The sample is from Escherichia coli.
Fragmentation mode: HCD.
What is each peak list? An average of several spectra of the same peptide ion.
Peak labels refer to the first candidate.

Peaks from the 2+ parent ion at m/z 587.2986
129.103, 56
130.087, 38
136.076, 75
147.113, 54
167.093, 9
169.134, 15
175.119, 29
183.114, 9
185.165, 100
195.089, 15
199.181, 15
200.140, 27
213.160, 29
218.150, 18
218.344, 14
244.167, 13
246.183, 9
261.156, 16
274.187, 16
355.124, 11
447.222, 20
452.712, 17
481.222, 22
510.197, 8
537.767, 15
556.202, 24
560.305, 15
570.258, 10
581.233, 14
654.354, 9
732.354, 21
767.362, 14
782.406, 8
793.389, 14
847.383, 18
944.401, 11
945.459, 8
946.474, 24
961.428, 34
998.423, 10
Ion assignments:
147.11,y_1 +K
218.15,y_2 +A
767.36,y_7
452.71,y_8(2+) +H
961.43,y_9 +G
481.22,y_9(2+)
537.77,y_10(2+) +L
213.16,b_2 +VL
793.39,b_8
129.10,y_1-H2O
130.09,y_1-NH3
200.14,y_2-H2O
944.40,y_9-NH3
185.17,a_2
167.09,internal-GH-CO
195.09,internal-GH
136.08,immonium Y
Sequence: VLGHDEAAYAK 99%
Intensity explained: 62%; Stretches of unproven order: D5-A8